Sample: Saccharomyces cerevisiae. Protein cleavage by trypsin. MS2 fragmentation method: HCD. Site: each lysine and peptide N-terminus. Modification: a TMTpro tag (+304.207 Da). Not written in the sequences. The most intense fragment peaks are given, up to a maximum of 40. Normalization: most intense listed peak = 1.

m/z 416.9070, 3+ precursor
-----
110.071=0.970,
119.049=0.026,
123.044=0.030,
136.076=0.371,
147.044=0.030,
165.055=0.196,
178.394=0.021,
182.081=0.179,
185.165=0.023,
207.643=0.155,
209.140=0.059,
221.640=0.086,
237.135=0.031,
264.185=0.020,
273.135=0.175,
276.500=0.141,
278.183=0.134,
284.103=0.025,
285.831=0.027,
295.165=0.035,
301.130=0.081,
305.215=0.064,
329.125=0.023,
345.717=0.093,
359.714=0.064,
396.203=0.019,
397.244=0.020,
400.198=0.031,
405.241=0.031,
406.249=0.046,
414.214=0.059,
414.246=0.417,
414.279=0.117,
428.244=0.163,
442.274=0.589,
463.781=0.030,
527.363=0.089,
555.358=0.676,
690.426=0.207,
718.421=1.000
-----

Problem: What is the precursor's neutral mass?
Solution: The neutral mass is 1247.699 Da, from (m/z − 1.00728) × 3.

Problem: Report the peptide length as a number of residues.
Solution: 7 residues long.

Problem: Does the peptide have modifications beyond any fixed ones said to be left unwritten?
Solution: No, none.

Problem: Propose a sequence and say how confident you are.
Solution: HLYHVLY, 95%

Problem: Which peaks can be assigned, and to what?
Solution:
m/z 718.421: b3
m/z 110.071: immonium H
m/z 555.358: b2
m/z 442.274: b1
m/z 136.076: immonium Y
m/z 690.426: a3
m/z 182.081: y1
m/z 273.135: internal YH-CO
m/z 428.244: b4²⁺
m/z 278.183: b2²⁺
m/z 414.279: a1
m/z 527.363: a2
m/z 221.640: b1²⁺
m/z 301.130: internal YH
m/z 359.714: b3²⁺
m/z 305.215: cleaved tag
m/z 414.214: internal LYH
m/z 209.140: internal HV-CO
m/z 295.165: y2
m/z 400.198: internal YHV
m/z 237.135: internal HV

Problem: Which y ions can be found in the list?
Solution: y1 and y2.

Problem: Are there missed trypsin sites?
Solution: It has none.